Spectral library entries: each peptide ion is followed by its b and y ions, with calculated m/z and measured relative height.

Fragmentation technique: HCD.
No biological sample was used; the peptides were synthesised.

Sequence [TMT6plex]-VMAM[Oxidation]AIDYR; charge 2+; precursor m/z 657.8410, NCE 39
175.119: 14 = y1
329.239: 14 = b1
338.182: 100 = y2
460.279: 6 = b2
531.316: 6 = b3
637.330: 2 = y5
678.352: 2 = b4
749.389: 2 = b5
977.500: 2 = b7

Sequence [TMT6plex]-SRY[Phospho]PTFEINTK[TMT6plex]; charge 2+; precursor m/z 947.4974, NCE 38
317.202: 10 = b1
376.276: 100 = y1
473.303: 39 = b2
477.323: 52 = y2
591.366: 56 = y3
595.776: 13 = b7²⁺
652.318: 6 = b8²⁺
704.450: 37 = y4
709.339: 11 = b9²⁺
716.333: 24 = b3
789.400: 5 = y10²⁺
833.493: 12 = y5
980.561: 13 = y6
1061.502: 7 = b6
1178.662: 26 = y8
1190.544: 18 = b7
1303.629: 6 = b8
1417.672: 9 = b9
1421.692: 9 = y9

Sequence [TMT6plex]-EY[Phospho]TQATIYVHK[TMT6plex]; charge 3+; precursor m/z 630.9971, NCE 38
257.171: 63 = y2²⁺
306.705: 14 = y3²⁺
359.213: 7 = b1
376.276: 82 = y1
388.237: 13 = y4²⁺
444.779: 3 = y5²⁺
513.335: 100 = y2
602.242: 10 = b2
612.403: 34 = y3
703.290: 14 = b3
775.466: 29 = y4
831.349: 24 = b4
888.550: 6 = y5
902.386: 18 = b5
989.598: 3 = y6
1003.434: 11 = b6
1116.518: 4 = b7
1279.581: 4 = b8
1378.649: 1 = b9

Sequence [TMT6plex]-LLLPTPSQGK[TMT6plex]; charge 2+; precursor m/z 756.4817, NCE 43
343.254: 100 = b1
373.224: 3 = y5²⁺
376.276: 10 = y1
433.297: 20 = y2
456.338: 79 = b2
561.356: 7 = y3
569.422: 22 = b3
648.388: 6 = y4
745.441: 31 = y5
767.523: 2 = b5
846.488: 3 = y6
943.541: 13 = y7
1056.625: 2 = y8

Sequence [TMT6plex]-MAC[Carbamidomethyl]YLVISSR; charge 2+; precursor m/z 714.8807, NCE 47
175.119: 70 = y1
262.151: 17 = y2
349.183: 17 = y3
361.211: 57 = b1
432.248: 47 = b2
462.267: 12 = y4
561.336: 8 = y5
592.278: 100 = b3
674.420: 4 = y6
755.342: 62 = b4
837.483: 4 = y7
868.426: 24 = b5
967.494: 4 = b6
997.514: 1 = y8
1068.551: 3 = y9

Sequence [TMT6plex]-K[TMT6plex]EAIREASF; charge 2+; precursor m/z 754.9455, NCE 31
166.086: 7 = y1
253.118: 16 = y2
450.800: 11 = b4²⁺
528.850: 84 = b5²⁺
587.428: 38 = b1
593.371: 75 = b6²⁺
609.299: 27 = y5
628.890: 67 = b7²⁺
672.406: 89 = b8²⁺
716.471: 73 = b2
722.383: 36 = y6
787.508: 28 = b3
793.420: 100 = y7
900.592: 24 = b4
922.463: 54 = y8

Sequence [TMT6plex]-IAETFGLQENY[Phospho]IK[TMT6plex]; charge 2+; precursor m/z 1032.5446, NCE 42
343.254: 100 = b1
376.276: 100 = y1
414.291: 63 = b2
489.360: 33 = y2
543.334: 74 = b3
644.382: 42 = b4
732.389: 10 = y3
791.450: 23 = b5
846.432: 12 = y4
848.472: 51 = b6
961.556: 18 = b7
1089.614: 8 = b8
1218.657: 7 = b9
1273.639: 3 = y8
1332.700: 5 = b10

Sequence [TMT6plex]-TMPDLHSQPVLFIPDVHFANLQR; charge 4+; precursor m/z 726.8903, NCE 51
175.119: 15 = y1
303.178: 4 = y2
331.218: 27 = b1
416.262: 3 = y3
443.238: 3 = y7²⁺
462.258: 31 = b2
462.744: 11 = b6²⁺
506.260: 13 = b7²⁺
530.305: 4 = y4
570.289: 8 = b8²⁺
601.342: 14 = y5
618.816: 3 = b9²⁺
668.350: 1 = b10²⁺
674.338: 100 = b4
748.410: 15 = y6
787.422: 32 = b5
885.469: 4 = y7
924.481: 3 = b6
984.537: 4 = y8
1196.617: 3 = y10

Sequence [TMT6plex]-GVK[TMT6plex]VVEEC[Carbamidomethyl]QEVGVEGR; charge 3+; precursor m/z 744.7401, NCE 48
175.119: 52 = y1
232.140: 100 = y2
287.192: 51 = b1
361.183: 14 = y3
372.263: 44 = b3²⁺
386.260: 40 = b2
421.797: 38 = b4²⁺
460.251: 6 = y4
471.331: 27 = b5²⁺
517.273: 23 = y5
535.852: 33 = b6²⁺
600.374: 23 = b7²⁺
616.341: 21 = y6
680.389: 11 = b8²⁺
743.518: 10 = b3
744.418: 5 = b9²⁺
745.384: 7 = y7
808.940: 3 = b10²⁺
842.586: 6 = b4
873.442: 4 = y8
941.655: 3 = b5
1033.473: 5 = y9
1070.697: 2 = b6
1162.516: 3 = y10
1199.740: 2 = b7
1291.558: 2 = y11
1390.627: 2 = y12

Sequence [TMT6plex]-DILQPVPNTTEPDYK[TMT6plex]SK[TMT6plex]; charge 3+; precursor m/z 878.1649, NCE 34
345.197: 82 = b1
376.276: 14 = y1
410.786: 4 = y3²⁺
458.281: 75 = b2
463.308: 18 = y2
492.318: 57 = y4²⁺
549.832: 2 = y5²⁺
571.365: 79 = b3
598.358: 48 = y6²⁺
662.879: 4 = y7²⁺
699.424: 100 = b4
713.403: 4 = y8²⁺
763.927: 4 = y9²⁺
796.477: 11 = b5
820.566: 5 = y3
820.948: 2 = y10²⁺
869.475: 34 = y11²⁺
895.545: 25 = b6
919.009: 2 = y12²⁺
967.535: 6 = y13²⁺
983.629: 13 = y4
1098.656: 2 = y5
1195.709: 25 = y6
1324.751: 3 = y7
1425.799: 3 = y8
1437.779: 1 = b11
1526.847: 1 = y9
1737.942: 5 = y11

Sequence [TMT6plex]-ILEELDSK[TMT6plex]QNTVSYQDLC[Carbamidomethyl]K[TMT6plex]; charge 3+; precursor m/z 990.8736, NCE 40
343.254: 100 = b1
376.276: 66 = y1
456.338: 51 = b2
536.306: 55 = y2
585.381: 46 = b3
649.390: 77 = y3
693.916: 10 = b8²⁺
714.424: 54 = b4
757.945: 9 = b9²⁺
764.417: 35 = y4
814.967: 31 = b10²⁺
827.508: 19 = b5
865.490: 16 = b11²⁺
892.476: 26 = y5
915.025: 7 = b12²⁺
942.535: 70 = b6
958.541: 10 = b13²⁺
971.527: 3 = y12²⁺
1015.043: 12 = y13²⁺
1029.567: 14 = b7
1055.539: 21 = y6
1072.557: 5 = y14²⁺
1142.571: 44 = y7
1161.615: 7 = b16²⁺
1241.640: 13 = y8
1314.683: 5 = y18²⁺
1342.687: 9 = y9
1456.730: 7 = y10
1628.926: 4 = b10

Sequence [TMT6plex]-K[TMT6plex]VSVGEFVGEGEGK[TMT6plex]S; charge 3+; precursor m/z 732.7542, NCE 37
294.218: 6 = b1²⁺
343.752: 5 = b2²⁺
387.268: 22 = b3²⁺
436.802: 9 = b4²⁺
463.308: 5 = y2
465.313: 18 = b5²⁺
520.329: 25 = y3
529.834: 100 = b6²⁺
587.428: 9 = b1
603.368: 49 = b7²⁺
649.372: 6 = y4
652.903: 11 = b8²⁺
681.413: 8 = b9²⁺
686.497: 4 = b2
706.393: 23 = y5
745.935: 4 = b10²⁺
773.529: 4 = b3
774.445: 1 = b11²⁺
805.417: 2 = y14²⁺
835.436: 6 = y6
838.967: 1 = b12²⁺
872.597: 3 = b4
892.457: 30 = y7
929.618: 2 = b5
991.526: 7 = y8
1058.661: 10 = b6
1138.594: 2 = y9
1205.729: 4 = b7
1304.798: 1 = b8
1324.658: 2 = y11

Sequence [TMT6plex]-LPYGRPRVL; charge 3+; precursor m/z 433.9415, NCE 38
132.102: 6 = y1
231.170: 3 = y2
242.666: 3 = y4²⁺
343.254: 100 = b1
349.227: 2 = y6²⁺
387.271: 2 = y3
408.750: 7 = b5²⁺
440.307: 4 = b2
479.285: 33 = y8²⁺
484.324: 29 = y4
603.370: 7 = b3
660.392: 5 = b4
957.563: 4 = y8

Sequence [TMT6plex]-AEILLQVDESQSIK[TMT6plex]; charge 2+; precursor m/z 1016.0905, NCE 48
301.207: 31 = b1
376.276: 20 = y1
430.250: 100 = b2
489.360: 5 = y2
543.334: 46 = b3
576.392: 6 = y3
656.418: 31 = b4
769.502: 9 = b5
791.482: 2 = y5
897.561: 3 = b6
920.525: 2 = y6